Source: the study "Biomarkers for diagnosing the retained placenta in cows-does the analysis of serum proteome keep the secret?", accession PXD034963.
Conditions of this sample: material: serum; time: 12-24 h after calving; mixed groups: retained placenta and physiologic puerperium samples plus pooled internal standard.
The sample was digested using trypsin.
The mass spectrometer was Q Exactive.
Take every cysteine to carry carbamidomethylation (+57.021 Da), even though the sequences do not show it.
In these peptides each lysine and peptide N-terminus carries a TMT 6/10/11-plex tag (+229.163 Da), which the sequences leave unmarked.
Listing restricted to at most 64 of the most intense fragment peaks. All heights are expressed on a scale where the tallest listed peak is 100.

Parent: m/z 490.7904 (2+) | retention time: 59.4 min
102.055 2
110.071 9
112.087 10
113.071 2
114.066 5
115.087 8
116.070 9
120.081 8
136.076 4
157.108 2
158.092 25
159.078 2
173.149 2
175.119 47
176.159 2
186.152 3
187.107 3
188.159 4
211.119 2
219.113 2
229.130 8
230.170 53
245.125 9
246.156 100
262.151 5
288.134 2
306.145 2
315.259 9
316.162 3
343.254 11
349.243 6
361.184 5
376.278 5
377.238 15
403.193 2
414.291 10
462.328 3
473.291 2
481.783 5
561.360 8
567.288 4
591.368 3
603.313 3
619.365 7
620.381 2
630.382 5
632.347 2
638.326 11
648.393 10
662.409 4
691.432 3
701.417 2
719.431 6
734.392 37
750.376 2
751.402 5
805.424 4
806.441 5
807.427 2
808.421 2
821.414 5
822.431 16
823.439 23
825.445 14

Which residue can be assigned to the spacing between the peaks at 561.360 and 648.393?
Peak-to-peak difference 87.033; matches serine (S), residue mass 87.032.

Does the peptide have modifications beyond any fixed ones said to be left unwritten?
Modifications to report: none.

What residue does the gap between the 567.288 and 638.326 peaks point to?
They sit 71.038 apart, and that matches alanine (A) (residue mass 71.037).

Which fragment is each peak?
y1 +R at 175.119 | y2 +S at 262.151 | y5 +FSA at 567.288 | y6 +A at 638.326 | b1 +I at 343.254 | b2 +A at 414.291 | b3 +F at 561.360 | b4 +S at 648.393 | b5 +A at 719.431 | y1-18 at 157.108 | y1-17 at 158.092 | y2-17 at 245.125 | y3-17 at 316.162 | y4-17 at 403.193 | b4-18 at 630.382 | b5-18 at 701.417 | a1 at 315.259 | a5 at 691.432 | parent-18^2+ at 481.783 | internal AFS-18 at 288.134 | internal AFS at 306.145 | imm(R-17) at 112.087 | imm(F) at 120.081 | whole tag at 230.170

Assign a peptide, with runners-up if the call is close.
IAFSASR
Confidence in the match: 0.99